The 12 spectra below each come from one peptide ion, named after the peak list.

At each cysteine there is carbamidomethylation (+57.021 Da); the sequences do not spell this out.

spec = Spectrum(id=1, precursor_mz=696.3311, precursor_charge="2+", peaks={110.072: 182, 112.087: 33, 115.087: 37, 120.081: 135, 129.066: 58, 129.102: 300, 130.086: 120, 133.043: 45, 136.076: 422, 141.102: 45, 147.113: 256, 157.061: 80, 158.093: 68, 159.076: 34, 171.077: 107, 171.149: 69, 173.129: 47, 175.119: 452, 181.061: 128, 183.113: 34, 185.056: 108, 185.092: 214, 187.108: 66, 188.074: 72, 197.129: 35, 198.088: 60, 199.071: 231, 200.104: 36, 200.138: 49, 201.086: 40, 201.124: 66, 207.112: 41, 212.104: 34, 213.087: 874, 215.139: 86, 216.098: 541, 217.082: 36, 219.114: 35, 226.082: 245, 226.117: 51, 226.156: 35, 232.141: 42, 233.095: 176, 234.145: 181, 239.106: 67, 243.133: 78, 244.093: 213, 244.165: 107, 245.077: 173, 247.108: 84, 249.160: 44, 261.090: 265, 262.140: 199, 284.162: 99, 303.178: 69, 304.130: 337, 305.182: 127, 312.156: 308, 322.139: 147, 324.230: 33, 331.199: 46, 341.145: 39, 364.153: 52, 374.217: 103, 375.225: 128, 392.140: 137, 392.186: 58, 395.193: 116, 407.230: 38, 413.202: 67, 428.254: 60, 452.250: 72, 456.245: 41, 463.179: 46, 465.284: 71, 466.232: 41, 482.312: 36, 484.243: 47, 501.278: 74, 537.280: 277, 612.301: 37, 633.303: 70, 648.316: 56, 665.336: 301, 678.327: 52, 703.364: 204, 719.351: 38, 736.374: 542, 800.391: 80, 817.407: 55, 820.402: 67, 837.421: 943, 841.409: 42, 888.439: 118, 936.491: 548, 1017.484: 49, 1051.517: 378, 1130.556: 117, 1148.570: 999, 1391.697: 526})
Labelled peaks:
- R-NH3 immonium, 112.087
- Y immonium, 136.076
- y1-NH3, 158.093
- VT-CO internal, 173.129
- y1, 175.119
- VT-H2O internal, 183.113
- PD-CO internal, 185.092
- AQ internal, 200.104
- VT internal, 201.124
- PD internal, 213.087
- a2, 216.098
- b2-H2O, 226.082
- b2, 244.093
- y2, 303.178
- PDV internal, 312.156
- b3, 341.145
- y3, 374.217
- PDVT internal, 413.202
- PDVTA internal, 484.243
- y4, 537.280
- PDVTAQ internal, 612.301
- y5-NH3, 648.316
- y5, 665.336
- y6-NH3, 719.351
- y6, 736.374
- y7-NH3, 820.402
- y7, 837.421
- y8, 936.491
- y9, 1051.517
- y10-H2O, 1130.556
- y10, 1148.570
Best hit: NEPDVTAQYAQR
ID confidence: 0.99

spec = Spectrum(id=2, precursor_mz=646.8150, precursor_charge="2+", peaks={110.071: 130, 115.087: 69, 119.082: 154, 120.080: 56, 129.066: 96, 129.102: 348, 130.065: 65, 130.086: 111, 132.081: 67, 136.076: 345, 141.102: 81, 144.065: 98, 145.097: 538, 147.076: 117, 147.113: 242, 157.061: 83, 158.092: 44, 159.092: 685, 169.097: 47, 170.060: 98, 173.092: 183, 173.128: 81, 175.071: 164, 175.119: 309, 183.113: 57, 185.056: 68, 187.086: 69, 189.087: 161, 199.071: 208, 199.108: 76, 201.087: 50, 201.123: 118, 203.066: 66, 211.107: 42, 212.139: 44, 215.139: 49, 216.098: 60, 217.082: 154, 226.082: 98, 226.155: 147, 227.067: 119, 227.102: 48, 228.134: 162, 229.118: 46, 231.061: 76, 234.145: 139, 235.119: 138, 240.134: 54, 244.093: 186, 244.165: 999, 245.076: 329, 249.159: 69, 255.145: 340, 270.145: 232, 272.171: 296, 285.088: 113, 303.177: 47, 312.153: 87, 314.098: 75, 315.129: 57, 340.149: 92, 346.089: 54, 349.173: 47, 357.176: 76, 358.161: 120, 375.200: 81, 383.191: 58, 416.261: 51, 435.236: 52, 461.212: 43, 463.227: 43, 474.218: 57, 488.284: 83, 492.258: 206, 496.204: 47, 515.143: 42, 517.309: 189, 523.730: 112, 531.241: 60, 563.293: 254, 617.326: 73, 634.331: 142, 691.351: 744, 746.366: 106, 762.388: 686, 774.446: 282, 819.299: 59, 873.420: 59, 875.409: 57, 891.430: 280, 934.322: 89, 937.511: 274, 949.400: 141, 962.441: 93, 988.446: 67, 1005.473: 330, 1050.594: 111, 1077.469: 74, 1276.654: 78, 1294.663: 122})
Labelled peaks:
- Y immonium, 136.076
- a2, 147.076
- b2-H2O, 157.061
- y1-NH3, 158.092
- b2, 175.071
- y1, 175.119
- y2-NH3, 255.145
- b3-H2O, 270.145
- y2, 272.171
- NEA internal, 315.129
- LNE internal, 357.176
- y3, 435.236
- y4, 492.258
- b5, 531.241
- y5, 563.293
- y6, 634.331
- y7, 691.351
- y8, 762.388
- y9-H2O, 873.420
- y9, 891.430
- y10-NH3, 988.446
- y10, 1005.473
Best hit: SSLNEAGAAGYPR
ID confidence: 0.99

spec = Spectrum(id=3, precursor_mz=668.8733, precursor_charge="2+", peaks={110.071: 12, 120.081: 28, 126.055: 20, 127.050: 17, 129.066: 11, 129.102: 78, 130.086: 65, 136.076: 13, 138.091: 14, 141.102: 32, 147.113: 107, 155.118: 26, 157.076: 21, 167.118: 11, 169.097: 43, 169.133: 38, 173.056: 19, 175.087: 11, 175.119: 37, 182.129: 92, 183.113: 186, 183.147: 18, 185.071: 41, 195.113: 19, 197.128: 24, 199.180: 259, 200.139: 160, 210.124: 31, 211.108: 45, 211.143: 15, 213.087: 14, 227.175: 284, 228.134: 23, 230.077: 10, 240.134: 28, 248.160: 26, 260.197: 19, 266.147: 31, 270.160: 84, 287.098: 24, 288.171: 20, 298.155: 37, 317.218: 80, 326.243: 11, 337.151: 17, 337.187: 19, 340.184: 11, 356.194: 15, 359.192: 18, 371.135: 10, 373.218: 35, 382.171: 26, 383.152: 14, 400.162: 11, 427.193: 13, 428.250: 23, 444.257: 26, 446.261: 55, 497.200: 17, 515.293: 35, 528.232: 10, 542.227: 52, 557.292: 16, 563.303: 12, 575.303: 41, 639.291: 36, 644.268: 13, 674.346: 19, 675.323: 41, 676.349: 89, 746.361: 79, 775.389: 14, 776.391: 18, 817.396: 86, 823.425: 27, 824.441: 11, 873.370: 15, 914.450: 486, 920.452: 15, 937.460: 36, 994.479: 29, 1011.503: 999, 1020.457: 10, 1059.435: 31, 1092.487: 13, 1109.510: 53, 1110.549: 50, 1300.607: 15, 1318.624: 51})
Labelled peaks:
- PA-CO internal, 141.102
- PP-CO internal, 167.118
- PA internal, 169.097
- VP-CO internal, 169.133
- y1, 175.119
- PP internal, 195.113
- VP internal, 197.128
- a2, 199.180
- b2, 227.175
- PAA internal, 240.134
- PPA internal, 266.147
- b3, 326.243
- PPAA internal, 337.187
- y3-NH3, 356.194
- y3, 373.218
- PAAC internal, 400.162
- y4, 444.257
- y5, 515.293
- y6, 675.323
- y7, 746.361
- y8, 817.396
- y9, 914.450
- y10-NH3, 994.479
- y10, 1011.503
Best hit: IIVPPAACAAPTR
ID confidence: 0.99

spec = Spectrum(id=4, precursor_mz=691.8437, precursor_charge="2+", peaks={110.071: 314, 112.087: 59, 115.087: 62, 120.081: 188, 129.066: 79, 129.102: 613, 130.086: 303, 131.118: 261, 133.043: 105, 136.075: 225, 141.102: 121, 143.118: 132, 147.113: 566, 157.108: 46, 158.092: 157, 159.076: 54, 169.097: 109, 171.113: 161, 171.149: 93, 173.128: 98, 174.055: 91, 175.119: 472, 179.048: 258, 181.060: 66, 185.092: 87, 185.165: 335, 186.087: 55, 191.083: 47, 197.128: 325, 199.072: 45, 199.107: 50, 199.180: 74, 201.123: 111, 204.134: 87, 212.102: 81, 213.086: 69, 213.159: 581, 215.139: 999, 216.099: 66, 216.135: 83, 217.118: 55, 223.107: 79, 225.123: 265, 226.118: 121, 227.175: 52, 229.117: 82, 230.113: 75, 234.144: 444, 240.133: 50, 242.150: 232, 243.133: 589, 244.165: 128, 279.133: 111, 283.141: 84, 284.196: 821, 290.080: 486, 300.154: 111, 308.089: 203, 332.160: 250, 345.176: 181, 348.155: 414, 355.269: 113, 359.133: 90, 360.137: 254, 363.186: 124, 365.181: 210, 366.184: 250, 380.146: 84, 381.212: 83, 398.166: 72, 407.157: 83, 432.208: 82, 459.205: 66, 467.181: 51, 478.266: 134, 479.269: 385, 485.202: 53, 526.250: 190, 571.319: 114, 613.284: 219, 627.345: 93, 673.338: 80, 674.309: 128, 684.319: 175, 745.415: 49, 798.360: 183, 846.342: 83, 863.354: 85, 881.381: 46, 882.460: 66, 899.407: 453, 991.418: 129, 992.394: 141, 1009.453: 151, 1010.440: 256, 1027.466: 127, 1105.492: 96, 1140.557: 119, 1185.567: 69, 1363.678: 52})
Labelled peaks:
- y1-H2O, 129.102
- y1-NH3, 130.086
- Y immonium, 136.075
- y1, 147.113
- a2, 215.139
- y2-H2O, 216.135
- y2-NH3, 217.118
- b2-H2O, 225.123
- y2, 234.144
- b2, 243.133
- y3-H2O, 345.176
- y3, 363.186
- SYE internal, 380.146
- y4, 526.250
- y5, 613.284
- y6, 684.319
- y7, 798.360
- y8, 899.407
- y9-H2O, 1009.453
- y9-NH3, 1010.440
- y9, 1027.466
- y10, 1140.557
Best hit: ELLQTNASYESK
ID confidence: 0.99

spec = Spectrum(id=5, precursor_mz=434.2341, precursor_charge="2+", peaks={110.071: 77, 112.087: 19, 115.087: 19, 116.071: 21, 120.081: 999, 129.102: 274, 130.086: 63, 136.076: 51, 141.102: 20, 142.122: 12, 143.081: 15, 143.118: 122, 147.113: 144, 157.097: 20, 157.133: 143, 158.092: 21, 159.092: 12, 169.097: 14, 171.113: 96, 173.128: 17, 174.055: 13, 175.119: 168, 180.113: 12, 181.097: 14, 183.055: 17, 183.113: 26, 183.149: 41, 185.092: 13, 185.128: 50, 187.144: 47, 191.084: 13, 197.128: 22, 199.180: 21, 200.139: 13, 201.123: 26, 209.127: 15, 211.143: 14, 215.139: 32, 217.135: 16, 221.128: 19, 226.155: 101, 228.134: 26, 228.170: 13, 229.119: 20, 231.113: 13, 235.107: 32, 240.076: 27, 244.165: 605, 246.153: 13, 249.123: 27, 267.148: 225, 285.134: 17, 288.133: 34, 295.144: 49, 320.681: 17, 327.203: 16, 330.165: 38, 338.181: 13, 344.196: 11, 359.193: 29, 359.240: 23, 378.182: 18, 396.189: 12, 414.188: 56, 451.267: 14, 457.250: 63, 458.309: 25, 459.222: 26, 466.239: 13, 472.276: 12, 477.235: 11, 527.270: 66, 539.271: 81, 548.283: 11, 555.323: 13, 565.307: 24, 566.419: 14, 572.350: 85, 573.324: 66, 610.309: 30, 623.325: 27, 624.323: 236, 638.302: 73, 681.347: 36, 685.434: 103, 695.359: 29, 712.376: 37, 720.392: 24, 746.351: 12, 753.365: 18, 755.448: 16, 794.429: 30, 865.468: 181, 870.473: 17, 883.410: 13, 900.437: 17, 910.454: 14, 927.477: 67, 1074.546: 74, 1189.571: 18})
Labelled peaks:
- F immonium, 120.081
- y1-H2O, 129.102
- y1-NH3, 130.086
- y1, 147.113
- y2-H2O, 226.155
- y2, 244.165
- a2, 267.148
- b2, 295.144
- TLD internal, 330.165
- y3, 359.193
- b3-H2O, 378.182
- b3, 396.189
- y4, 472.276
- FTLD internal, 477.235
- y5, 573.324
- y6, 720.392
Best hit: FFTLDPK
ID confidence: 0.99

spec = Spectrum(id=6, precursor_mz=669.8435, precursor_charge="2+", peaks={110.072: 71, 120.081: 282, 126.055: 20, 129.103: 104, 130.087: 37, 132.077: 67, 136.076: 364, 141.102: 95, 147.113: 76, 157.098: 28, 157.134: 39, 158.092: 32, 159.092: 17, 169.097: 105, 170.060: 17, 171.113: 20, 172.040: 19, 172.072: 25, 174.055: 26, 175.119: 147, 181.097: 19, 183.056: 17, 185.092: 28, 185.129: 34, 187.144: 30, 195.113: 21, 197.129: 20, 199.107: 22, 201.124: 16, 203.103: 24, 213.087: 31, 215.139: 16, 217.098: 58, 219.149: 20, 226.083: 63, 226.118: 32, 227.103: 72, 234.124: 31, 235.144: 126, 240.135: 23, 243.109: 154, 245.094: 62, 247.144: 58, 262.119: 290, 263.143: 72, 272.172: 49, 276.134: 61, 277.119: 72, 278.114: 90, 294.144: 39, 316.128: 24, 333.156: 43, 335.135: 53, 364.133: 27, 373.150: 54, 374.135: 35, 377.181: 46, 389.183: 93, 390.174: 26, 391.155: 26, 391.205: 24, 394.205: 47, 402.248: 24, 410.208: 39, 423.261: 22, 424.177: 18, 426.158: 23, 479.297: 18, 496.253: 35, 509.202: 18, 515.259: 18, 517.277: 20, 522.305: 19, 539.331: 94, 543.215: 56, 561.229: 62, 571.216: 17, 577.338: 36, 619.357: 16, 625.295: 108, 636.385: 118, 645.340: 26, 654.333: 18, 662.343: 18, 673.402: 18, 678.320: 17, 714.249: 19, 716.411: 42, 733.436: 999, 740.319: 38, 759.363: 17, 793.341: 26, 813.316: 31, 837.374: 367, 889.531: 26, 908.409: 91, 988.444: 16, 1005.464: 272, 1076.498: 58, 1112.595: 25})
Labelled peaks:
- Y immonium, 136.076
- y1-NH3, 158.092
- y1, 175.119
- YNG internal, 335.135
- y5-NH3, 522.305
- y5, 539.331
- y6-NH3, 619.357
- y6, 636.385
- y7-NH3, 716.411
- y7, 733.436
- y9, 889.531
- b11-NH3, 1076.498
Best hit: GDYNGVPPPPVAR
ID confidence: 0.90

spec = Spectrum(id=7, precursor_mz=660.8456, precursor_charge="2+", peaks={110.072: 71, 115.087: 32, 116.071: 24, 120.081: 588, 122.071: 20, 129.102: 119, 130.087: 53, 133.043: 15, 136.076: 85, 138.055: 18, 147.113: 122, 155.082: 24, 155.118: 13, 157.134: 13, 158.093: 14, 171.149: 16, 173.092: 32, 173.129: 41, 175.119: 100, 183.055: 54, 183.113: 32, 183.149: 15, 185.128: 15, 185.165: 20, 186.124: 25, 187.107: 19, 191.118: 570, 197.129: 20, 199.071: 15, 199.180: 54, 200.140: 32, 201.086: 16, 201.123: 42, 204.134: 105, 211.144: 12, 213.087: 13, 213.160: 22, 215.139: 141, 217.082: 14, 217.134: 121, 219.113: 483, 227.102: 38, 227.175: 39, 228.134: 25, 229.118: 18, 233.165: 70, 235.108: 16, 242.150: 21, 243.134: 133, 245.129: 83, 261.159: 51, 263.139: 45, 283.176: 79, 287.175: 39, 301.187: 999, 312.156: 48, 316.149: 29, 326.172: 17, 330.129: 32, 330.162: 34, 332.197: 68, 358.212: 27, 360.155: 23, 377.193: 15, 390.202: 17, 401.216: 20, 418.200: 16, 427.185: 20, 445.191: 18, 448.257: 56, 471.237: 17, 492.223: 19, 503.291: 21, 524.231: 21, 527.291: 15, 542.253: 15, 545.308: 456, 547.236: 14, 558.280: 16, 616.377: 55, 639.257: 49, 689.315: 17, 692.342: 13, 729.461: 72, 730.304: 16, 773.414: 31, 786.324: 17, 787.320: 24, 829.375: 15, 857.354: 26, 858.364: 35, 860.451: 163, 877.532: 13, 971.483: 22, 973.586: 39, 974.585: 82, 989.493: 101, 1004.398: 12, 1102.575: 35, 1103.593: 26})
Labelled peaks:
- F immonium, 120.081
- y1-H2O, 129.102
- y1-NH3, 130.087
- y1, 147.113
- PG internal, 155.082
- SL-CO internal, 173.129
- SL-H2O internal, 183.113
- y2-H2O, 186.124
- y2-NH3, 187.107
- a2, 191.118
- ES-H2O internal, 199.071
- SL internal, 201.123
- y2, 204.134
- DP internal, 213.087
- LE-CO internal, 215.139
- ES internal, 217.082
- PF-CO internal, 217.134
- b2, 219.113
- LD internal, 229.118
- FL-CO internal, 233.165
- LE internal, 243.134
- PF internal, 245.129
- FL internal, 261.159
- y3-H2O, 283.176
- y3, 301.187
- SLD internal, 316.149
- LDP internal, 326.172
- b3, 332.197
- DPF internal, 360.155
- FLE internal, 390.202
- ESLD internal, 445.191
- y4, 448.257
- y5, 545.308
- y7, 773.414
- y8, 860.451
- y9-H2O, 971.483
- y9, 989.493
- y10, 1102.575
Best hit: AFLESLDPFPGK
ID confidence: 0.99

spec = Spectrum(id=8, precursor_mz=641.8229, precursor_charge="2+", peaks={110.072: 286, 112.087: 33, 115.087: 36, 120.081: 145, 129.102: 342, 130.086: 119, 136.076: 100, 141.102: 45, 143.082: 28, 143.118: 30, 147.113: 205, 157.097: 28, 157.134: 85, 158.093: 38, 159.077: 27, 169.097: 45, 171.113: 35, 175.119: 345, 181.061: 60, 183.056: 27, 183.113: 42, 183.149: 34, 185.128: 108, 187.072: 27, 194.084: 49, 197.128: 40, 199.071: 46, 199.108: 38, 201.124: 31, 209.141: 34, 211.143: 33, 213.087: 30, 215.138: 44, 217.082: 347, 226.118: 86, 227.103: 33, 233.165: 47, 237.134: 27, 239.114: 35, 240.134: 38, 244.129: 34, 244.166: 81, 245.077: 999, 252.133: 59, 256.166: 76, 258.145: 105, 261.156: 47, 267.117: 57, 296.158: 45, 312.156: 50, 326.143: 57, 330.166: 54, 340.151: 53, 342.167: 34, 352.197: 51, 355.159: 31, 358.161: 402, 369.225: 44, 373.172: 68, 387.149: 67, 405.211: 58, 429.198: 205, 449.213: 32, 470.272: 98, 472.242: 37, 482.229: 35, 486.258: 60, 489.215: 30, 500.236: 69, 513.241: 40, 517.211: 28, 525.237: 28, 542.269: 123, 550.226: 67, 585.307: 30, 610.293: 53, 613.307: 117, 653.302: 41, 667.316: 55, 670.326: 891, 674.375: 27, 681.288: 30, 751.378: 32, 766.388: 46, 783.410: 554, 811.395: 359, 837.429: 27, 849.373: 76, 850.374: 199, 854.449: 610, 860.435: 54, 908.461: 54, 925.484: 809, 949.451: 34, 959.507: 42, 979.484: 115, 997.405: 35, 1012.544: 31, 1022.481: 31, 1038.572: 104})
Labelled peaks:
- H immonium, 110.072
- R-NH3 immonium, 112.087
- AA-CO internal, 115.087
- AA internal, 143.082
- IG-CO internal, 143.118
- IA-CO internal, 157.134
- y1-NH3, 158.093
- IG internal, 171.113
- y1, 175.119
- IA internal, 185.128
- a2, 217.082
- HT internal, 239.114
- b2, 245.077
- IAA internal, 256.166
- a3, 330.166
- b3-H2O, 340.151
- b3, 358.161
- y3, 405.211
- b4, 429.198
- a5, 472.242
- b5-H2O, 482.229
- b5, 500.236
- y4-NH3, 525.237
- y4, 542.269
- y6-NH3, 653.302
- y6, 670.326
- y7-NH3, 766.388
- y7, 783.410
- y8-NH3, 837.429
- y8, 854.449
- y9-NH3, 908.461
- y9, 925.484
- b10, 979.484
- y10, 1038.572
Best hit: DEIAAIGAHTER
ID confidence: 0.99

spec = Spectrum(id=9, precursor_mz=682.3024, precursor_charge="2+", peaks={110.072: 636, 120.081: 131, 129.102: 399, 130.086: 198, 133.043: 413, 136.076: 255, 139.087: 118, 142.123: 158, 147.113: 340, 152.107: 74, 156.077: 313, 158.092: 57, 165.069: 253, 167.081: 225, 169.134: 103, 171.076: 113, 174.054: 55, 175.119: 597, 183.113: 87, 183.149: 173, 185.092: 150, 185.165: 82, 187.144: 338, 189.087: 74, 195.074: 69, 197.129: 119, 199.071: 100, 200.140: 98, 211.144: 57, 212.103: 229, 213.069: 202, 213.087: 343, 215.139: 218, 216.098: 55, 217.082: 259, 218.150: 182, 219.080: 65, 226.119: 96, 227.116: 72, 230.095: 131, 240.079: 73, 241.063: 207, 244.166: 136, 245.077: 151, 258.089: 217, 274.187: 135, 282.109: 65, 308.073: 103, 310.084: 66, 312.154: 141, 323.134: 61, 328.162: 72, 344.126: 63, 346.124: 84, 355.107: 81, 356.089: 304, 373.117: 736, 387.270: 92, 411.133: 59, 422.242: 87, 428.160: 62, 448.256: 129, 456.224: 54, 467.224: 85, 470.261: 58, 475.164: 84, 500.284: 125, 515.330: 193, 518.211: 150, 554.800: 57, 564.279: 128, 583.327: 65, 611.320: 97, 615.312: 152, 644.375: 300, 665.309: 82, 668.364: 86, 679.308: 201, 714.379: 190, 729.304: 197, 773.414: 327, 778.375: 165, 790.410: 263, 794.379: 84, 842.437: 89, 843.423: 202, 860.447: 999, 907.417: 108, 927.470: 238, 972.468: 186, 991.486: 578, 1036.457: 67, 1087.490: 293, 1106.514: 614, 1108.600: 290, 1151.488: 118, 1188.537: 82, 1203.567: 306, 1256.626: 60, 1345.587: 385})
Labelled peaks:
- a1, 133.043
- y1-NH3, 158.092
- y1, 175.119
- a2, 230.095
- b2-H2O, 240.079
- b2, 258.089
- y2, 274.187
- PDM internal, 344.126
- SEE internal, 346.124
- b3-H2O, 355.107
- b3, 373.117
- y3, 387.270
- EQLV internal, 470.261
- y4, 515.330
- y5, 644.375
- y6, 773.414
- y7-H2O, 842.437
- y7-NH3, 843.423
- y7, 860.447
- y8, 991.486
- y9, 1106.514
- y10, 1203.567
Best hit: CPDMSEEQLVR
ID confidence: 0.99

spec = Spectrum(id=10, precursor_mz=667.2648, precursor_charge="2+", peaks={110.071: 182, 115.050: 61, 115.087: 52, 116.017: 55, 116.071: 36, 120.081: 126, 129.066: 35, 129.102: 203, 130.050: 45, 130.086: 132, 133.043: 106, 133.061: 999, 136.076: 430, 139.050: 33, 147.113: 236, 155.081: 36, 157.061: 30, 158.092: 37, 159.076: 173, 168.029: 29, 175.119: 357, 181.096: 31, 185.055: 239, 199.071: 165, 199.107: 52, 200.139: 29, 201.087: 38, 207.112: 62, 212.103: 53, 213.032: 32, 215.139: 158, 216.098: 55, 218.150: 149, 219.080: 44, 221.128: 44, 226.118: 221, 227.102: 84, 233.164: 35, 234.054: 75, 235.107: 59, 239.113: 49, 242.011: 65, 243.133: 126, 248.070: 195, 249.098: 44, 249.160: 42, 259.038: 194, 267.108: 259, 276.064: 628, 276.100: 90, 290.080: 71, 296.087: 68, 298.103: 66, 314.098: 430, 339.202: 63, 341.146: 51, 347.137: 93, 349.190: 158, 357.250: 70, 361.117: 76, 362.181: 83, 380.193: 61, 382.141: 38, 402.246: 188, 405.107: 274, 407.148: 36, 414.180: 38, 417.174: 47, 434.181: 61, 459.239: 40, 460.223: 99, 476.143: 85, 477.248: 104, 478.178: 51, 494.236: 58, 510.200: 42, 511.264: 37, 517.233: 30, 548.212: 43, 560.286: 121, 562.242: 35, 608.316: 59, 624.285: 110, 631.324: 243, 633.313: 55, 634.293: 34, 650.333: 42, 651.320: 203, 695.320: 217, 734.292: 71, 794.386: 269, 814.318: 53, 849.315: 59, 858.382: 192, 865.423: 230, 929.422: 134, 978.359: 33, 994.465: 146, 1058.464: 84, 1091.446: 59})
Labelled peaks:
- y1-H2O, 129.102
- y1-NH3, 130.086
- C(cam) immonium, 133.043
- Y immonium, 136.076
- y1, 147.113
- y2-H2O, 200.139
- y2, 218.150
- a2, 248.070
- b2, 276.064
- AM[Oxidation]Q internal, 347.137
- y3, 349.190
- CEA internal, 361.117
- YAM[Oxidation] internal, 382.141
- b3, 405.107
- y4-H2O, 459.239
- y4-NH3, 460.223
- b4, 476.143
- y4, 477.248
- AM[Oxidation]QM internal, 478.178
- YAM[Oxidation]Q internal, 510.200
- y5-CH4SO, 560.286
- y5, 624.285
- y6-CH4SO, 631.324
- y6, 695.320
- y7-CH4SO, 794.386
- y7, 858.382
- y8-CH4SO, 865.423
- y8, 929.422
- y9-CH4SO, 994.465
- y9, 1058.464
Best hit: DCEAYAM[Oxidation]QMAK
ID confidence: 0.99

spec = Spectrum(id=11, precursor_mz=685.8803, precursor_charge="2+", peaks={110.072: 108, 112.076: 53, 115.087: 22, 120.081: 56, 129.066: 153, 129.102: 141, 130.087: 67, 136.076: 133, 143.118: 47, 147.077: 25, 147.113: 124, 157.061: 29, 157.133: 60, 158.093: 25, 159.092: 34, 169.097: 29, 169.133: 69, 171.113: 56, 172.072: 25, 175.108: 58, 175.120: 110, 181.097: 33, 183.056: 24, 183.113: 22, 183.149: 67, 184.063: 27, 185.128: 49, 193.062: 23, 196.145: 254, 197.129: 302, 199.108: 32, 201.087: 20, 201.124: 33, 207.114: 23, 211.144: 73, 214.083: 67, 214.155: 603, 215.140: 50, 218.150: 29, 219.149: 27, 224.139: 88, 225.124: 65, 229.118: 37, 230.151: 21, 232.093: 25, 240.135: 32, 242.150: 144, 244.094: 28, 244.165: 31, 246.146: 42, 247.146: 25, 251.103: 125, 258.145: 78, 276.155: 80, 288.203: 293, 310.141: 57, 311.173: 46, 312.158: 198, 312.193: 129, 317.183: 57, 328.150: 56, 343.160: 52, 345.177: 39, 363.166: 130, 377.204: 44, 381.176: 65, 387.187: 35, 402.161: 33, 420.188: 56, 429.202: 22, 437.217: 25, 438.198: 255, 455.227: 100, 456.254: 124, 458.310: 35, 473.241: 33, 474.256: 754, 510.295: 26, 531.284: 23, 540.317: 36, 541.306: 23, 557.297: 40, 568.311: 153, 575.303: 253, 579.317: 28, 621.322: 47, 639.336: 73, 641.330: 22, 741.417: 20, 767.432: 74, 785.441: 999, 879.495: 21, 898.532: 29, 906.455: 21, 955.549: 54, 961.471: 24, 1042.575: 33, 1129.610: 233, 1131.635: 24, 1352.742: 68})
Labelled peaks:
- y1-H2O, 129.102
- y1-NH3, 130.087
- GI-CO internal, 143.118
- y1, 147.113
- GI internal, 171.113
- TP-H2O internal, 181.097
- IS-H2O internal, 183.113
- IP-CO internal, 183.149
- IT-H2O internal, 197.129
- TP internal, 199.108
- IS internal, 201.124
- IP internal, 211.144
- SSG-H2O internal, 214.083
- a2, 214.155
- IT internal, 215.140
- b2-H2O, 224.139
- b2-NH3, 225.124
- SSG internal, 232.093
- b2, 242.150
- y2-H2O, 258.145
- y2, 276.155
- PTE-H2O internal, 310.141
- b3-H2O, 311.173
- b3-NH3, 312.158
- PIT internal, 312.193
- PTE internal, 328.150
- ISSG internal, 345.177
- y3, 377.204
- b5-H2O, 455.227
- y4, 474.256
- PITPT internal, 510.295
- y5-H2O, 557.297
- b6-H2O, 568.311
- y5, 575.303
- PITPTE internal, 639.336
- y7-H2O, 767.432
- y7, 785.441
- b9-H2O, 879.495
- y8, 898.532
- y9, 955.549
- y10, 1042.575
- y11, 1129.610
Best hit: QISSGIPITPTEK
ID confidence: 0.99

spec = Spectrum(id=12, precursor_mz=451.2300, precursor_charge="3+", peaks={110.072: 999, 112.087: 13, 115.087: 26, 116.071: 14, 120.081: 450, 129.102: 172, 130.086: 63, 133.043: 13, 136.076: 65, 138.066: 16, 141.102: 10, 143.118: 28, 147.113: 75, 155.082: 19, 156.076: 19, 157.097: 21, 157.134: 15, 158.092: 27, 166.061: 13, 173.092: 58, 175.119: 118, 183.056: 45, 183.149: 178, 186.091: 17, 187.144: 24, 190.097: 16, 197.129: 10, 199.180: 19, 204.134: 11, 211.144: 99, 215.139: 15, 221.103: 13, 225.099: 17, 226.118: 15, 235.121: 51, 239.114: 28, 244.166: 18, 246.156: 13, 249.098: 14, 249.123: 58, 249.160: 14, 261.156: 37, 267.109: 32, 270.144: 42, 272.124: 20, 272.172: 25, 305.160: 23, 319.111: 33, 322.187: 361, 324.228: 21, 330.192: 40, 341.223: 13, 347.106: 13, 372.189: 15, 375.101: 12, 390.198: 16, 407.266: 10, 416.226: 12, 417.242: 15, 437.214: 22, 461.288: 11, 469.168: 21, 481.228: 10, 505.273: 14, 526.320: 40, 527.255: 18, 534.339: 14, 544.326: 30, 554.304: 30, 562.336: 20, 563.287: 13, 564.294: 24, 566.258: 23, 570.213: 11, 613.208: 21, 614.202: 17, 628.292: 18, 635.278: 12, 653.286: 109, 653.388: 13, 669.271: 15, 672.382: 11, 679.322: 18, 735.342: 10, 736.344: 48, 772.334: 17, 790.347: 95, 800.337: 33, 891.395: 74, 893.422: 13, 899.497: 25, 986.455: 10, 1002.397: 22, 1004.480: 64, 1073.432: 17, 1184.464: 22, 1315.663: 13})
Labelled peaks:
- H immonium, 110.072
- R-NH3 immonium, 112.087
- F immonium, 120.081
- y1-NH3, 158.092
- y1, 175.119
- PI-CO internal, 183.149
- LT-CO internal, 187.144
- LT-H2O internal, 197.129
- PI internal, 211.144
- LT internal, 215.139
- TH-H2O internal, 221.103
- HS internal, 225.099
- b2, 235.121
- TH internal, 239.114
- y2-NH3, 305.160
- y2, 322.187
- PIL internal, 324.228
- b3-H2O, 330.192
- y3, 437.214
- b4, 461.288
- HSED internal, 469.168
- a5, 534.339
- b5-H2O, 544.326
- b5, 562.336
- y4, 566.258
- y5-H2O, 635.278
- y5, 653.286
- y6-H2O, 772.334
- y6, 790.347
- y7, 891.395
- y8, 1004.480
Best hit: HPILTHSEDFR
ID confidence: 0.99

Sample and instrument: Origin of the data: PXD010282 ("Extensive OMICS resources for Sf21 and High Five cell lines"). Species listed for the study: Spodoptera frugiperda and Trichoplusia ni. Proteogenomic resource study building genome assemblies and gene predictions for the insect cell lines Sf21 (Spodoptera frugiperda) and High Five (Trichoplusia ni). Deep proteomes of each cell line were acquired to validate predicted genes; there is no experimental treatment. The peptides result from digestion with trypsin. Multiply charged fragments may be listed at their singly charged m/z, since the data were charge-deconvoluted.